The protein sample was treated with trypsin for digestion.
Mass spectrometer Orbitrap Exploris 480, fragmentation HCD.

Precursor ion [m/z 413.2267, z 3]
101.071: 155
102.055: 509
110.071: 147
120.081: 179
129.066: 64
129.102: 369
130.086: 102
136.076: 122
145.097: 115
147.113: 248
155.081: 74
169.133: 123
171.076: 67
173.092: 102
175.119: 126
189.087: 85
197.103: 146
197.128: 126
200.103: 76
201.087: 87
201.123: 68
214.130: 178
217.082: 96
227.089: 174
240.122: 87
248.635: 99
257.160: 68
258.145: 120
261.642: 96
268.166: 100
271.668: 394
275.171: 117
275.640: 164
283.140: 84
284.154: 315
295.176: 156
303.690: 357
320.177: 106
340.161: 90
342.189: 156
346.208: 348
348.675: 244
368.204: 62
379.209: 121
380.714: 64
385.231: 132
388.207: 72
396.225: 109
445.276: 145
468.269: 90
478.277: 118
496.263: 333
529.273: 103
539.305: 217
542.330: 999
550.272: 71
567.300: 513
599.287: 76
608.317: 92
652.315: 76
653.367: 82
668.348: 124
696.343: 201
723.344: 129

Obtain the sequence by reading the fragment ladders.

The neutral mass of the precursor (m/z 413.2267, 3+) is 1236.658 Da.

Stepping through the y ions from the C-terminus, beginning from water plus a proton (19.018):
y1 147.113: +128.095 = K
y2 275.171: +128.058 = Q
y3 346.208: +71.037 = A
y4 445.276: +99.068 = V
y5 542.330: +97.054 = P
Spacing between the final y ion and MH+: 695.34 = residues left unassigned

b ions, from the N-terminus, starting at a proton (1.007):
b2 214.130: +213.123 = a mass that would fit G + R, or N + V
b4 368.204: +154.074 = a mass that would fit G + P
b5 496.263: +128.059 = Q
b6 567.300: +71.037 = A
b7 696.343: +129.043 = E

The steps fix {213.123}{154.074}QAEPVAQK, where a mass stands for residues that they leave open.

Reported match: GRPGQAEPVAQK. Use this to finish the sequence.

GR accounts for the 213.123 gap (calc. 213.123).
PG accounts for the 154.074 gap (calc. 154.074).
Whole peptide: calculated 1236.657 Da, measured 1236.658.

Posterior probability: 99%
Annotation:
147.113 → y1
275.171 → y2
346.208 → y3
445.276 → y4
542.330 → y5
271.668 → y5++
342.189 → y10+++
214.130 → b2
368.204 → b4
496.263 → b5
248.635 → b5++
567.300 → b6
284.154 → b6++
696.343 → b7
348.675 → b7++
129.102 → y1-H2O
130.086 → y1-NH3
257.160 → y2-H2O
258.145 → y2-NH3
653.367 → y6-H2O
197.103 → b2-NH3
240.122 → b5-NH3++
550.272 → b6-NH3
275.640 → b6-NH3++
340.161 → b7-NH3++
468.269 → a5
539.305 → a6
668.348 → a7
155.081 → internal PG
169.133 → internal PV-CO
173.092 → internal AE-CO
197.128 → internal PV
200.103 → internal QA
201.087 → internal AE
268.166 → internal PVA
283.140 → internal PGQ
396.225 → internal PVAQ
101.071 → imm Q
102.055 → imm E